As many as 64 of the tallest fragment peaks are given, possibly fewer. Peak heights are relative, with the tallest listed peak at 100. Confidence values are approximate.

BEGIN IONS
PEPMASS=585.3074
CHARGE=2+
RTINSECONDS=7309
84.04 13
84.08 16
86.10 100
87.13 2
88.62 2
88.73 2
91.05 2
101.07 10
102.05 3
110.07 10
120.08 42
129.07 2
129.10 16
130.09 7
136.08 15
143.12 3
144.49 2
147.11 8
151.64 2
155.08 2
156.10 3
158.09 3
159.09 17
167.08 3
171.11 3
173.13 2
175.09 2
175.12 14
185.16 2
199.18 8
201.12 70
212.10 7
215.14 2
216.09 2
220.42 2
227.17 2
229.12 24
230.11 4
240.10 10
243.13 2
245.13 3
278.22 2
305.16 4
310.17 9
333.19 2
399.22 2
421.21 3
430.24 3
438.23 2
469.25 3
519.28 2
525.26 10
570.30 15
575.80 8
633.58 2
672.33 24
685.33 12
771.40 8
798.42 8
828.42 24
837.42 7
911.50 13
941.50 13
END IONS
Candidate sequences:
1. DILGVFSQYK - good, 90%
PTMs: none
Chemical formula: C55H84N12O16
Theoretical neutral mass: 1168.6128 Da
Precursor mass error: -10.7 ppm
Explained intensity: 70%
Backbone bonds with an ion: 8 of 9
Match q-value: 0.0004
Order not shown by the fragments: D1-I2
Fragment ions: {"y1": 147.11, "y2": 310.17, "y3": 438.23, "y4": 525.26, "y5": 672.33, "y6": 771.40, "y7": 828.42, "y8": 941.50, "b2": 229.12, "y1-H2O": 129.10, "y1-NH3": 130.09, "y3-NH3": 421.21, "y9-NH3++": 519.28, "a2": 201.12, "internal-LG-CO": 143.12, "internal-LG": 171.11, "internal-IL-CO": 199.18, "internal-IL": 227.17, "Q-NH3 immonium": 84.04, "K-NH3 immonium": 84.08, "L/I immonium": 86.10, "Q immonium": 101.07, "F immonium": 120.08, "Y immonium": 136.08}
Probably mixed in: QELLDTFFR/2 at m/z 584.80, with y1 175.12, y3 469.25, y4 570.30, y5 685.33, y6 798.42, y7 911.50

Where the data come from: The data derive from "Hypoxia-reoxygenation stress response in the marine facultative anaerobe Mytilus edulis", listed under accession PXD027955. Species sampled: Mytilus edulis. Sample details: material: digestive gland mitochondria; extract: phosphoprotein enrichment; treatment: normoxic control. Protease: trypsin. Data were collected on Q Exactive.